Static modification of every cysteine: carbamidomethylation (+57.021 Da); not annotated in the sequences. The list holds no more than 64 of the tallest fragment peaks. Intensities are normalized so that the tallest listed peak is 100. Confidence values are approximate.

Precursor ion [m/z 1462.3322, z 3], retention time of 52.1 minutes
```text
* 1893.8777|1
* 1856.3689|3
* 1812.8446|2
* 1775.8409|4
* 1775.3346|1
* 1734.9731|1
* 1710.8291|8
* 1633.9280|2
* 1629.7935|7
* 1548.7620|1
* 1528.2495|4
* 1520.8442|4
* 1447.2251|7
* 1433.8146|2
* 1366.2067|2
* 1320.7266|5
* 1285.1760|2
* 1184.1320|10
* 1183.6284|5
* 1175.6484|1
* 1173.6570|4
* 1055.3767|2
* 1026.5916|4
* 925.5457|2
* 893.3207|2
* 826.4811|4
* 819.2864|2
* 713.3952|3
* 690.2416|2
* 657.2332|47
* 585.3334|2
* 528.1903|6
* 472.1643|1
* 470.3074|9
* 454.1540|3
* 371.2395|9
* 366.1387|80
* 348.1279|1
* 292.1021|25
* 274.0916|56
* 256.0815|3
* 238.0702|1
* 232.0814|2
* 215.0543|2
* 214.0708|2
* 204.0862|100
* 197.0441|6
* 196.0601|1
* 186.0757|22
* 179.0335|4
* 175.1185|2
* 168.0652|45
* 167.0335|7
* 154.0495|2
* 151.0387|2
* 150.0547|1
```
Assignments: y1 = 175.1185; y3 = 371.2395; y4 = 470.3074; y5 = 585.3334; y6 = 713.3952; y7 = 826.4811; y8 = 925.5457; y9 = 1026.5916; y10 = 1173.6570; y11 = 1320.7266; y12 = 1433.8146; y13 = 1520.8442; y14 = 1633.9280; y15 = 1734.9731; HexNAc-2H2O = 168.0652; HexNAc-H2O = 186.0757; HexNAc = 204.0862; NeuAc-H2O = 274.0916; NeuAc = 292.1021; HexHexNAc = 366.1387; Hex2HexNAc = 528.1903; HexHexNAcNeuAc = 657.2332; Y1(2+) = 1183.6284; Y2(2+) = 1285.1760; Y3(2+) = 1366.2067; Y4(2+) = 1447.2251; Y5(2+) = 1528.2495; Y1(2+) M+1 = 1184.1320
Best match: VSNQTLSLFFTVLQDVPVR carrying about 2222 Da of N-glycan of unsettled composition, probability 90%
Precursor neutral mass: 4383.975 Da

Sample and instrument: Recorded for this sample: material: plasma. The enzyme used for digestion was trypsin. The spectra were recorded with HCD fragmentation.